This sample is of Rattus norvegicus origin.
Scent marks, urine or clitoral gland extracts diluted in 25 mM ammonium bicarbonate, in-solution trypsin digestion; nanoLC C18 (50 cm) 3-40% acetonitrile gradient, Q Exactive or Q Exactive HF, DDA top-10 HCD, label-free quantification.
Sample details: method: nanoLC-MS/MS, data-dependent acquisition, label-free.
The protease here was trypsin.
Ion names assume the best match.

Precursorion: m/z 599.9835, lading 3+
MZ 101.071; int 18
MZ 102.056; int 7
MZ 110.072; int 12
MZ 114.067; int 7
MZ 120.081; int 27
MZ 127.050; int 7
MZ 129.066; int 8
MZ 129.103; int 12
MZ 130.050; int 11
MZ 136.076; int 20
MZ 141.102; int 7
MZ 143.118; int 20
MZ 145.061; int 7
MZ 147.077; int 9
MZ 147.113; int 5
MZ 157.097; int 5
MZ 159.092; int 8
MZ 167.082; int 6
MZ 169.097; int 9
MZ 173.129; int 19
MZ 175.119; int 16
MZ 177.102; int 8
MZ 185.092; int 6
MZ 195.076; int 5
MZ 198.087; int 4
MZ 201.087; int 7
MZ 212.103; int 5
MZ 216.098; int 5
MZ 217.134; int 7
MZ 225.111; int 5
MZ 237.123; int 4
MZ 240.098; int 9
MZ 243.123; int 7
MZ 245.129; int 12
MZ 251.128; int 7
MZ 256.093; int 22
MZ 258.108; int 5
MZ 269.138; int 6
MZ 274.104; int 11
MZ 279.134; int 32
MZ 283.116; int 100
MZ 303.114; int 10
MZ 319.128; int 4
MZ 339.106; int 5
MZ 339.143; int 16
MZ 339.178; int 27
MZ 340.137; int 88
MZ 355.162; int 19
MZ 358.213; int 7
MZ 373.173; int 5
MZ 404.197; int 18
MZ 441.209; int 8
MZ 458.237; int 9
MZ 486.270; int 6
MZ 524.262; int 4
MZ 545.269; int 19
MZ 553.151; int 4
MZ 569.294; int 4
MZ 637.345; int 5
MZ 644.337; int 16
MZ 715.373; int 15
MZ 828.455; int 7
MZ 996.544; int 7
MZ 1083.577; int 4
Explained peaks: 175.119 = y1 | 458.237 = y4 | 545.269 = y5 | 644.337 = y6 | 828.455 = y8 | 996.544 = y10 | 274.104 = b3 | 373.173 = b4 | 715.373 = b7 | 1083.577 = b11 | 441.209 = y4-NH3 | 256.093 = b3-H2O | 355.162 = b4-H2O | 569.294 = b6-H2O | 145.061 = a2 | 101.071 = Imm-Q | 102.056 = Imm-E
Proposed peptides:
  GDTVLTQSPALAVSPGER (firm, 99%)
Elemental formula: C76H128N22O28; Monoisotopic mass: 1796.9268 Da; Bonds covered: 10 of 17; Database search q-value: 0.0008; Precursor neutral mass: 1796.929 Da; Cleavage: one end was not made by the enzyme; Order not fixed by the main ion series: G1-T3, L5-Q7, P9-A10, P15-E17